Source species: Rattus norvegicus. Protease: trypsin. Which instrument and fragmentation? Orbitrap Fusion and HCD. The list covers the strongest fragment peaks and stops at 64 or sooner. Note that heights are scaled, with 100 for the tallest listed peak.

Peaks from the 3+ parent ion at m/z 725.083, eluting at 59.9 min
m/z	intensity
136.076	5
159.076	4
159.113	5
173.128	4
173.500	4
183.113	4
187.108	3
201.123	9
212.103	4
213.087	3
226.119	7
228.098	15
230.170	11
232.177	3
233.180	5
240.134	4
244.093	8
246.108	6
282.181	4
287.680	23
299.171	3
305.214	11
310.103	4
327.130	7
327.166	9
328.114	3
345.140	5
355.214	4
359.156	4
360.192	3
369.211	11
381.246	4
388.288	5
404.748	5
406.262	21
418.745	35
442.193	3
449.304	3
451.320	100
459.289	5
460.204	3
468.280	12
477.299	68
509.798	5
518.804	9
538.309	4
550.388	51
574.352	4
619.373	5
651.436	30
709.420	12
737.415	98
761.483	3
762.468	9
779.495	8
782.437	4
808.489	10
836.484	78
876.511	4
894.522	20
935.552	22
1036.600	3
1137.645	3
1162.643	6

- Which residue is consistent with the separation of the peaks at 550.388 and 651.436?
  The difference is 101.048, which corresponds to threonine (T), residue mass 101.048.

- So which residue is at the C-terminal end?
  K, that is, lysine.

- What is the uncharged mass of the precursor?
  Take the m/z, subtract 1.00728, multiply what remains by 3, and you get 2172.227 Da.

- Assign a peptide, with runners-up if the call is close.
  [TMTpro]-TAPYVVTGSVDQTVK[TMTpro]
Reliability: 99%

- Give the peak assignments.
  immonium Y (136.076), int TG (159.076), int SV-CO (159.113), int VT-CO (173.128), int VT-H2O (183.113), int SV (187.108), int VT (201.123), int TGS-H2O (228.098), int DQ (244.093), int TGS (246.108), intact tag (305.214), int DQT-H2O (327.130), int DQT (345.140), int GSVD (359.156), int PYV (360.192), y(4)-H2O²⁺ (381.246), b(1) (406.262), a(2) (449.304), y(1) (451.320), b(2)-H2O (459.289), b(2) (477.299), y(2) (550.388), b(3) (574.352), y(3) (651.436), a(4) (709.420), b(4) (737.415), y(4)-H2O (761.483), y(4)-NH3 (762.468), y(4) (779.495), a(5) (808.489), b(5) (836.484), y(5)-H2O (876.511), y(5) (894.522), b(6) (935.552), b(7) (1036.600), y(8) (1137.645), b(9)-H2O (1162.643)

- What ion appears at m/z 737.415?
  The annotation at m/z 737.415 is b(4), which stands for the first 4 residues (TAPY), charge 1+.

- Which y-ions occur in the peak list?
  y1, y2, y3, y4, y5 and y8.

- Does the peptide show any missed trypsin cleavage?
  None were missed.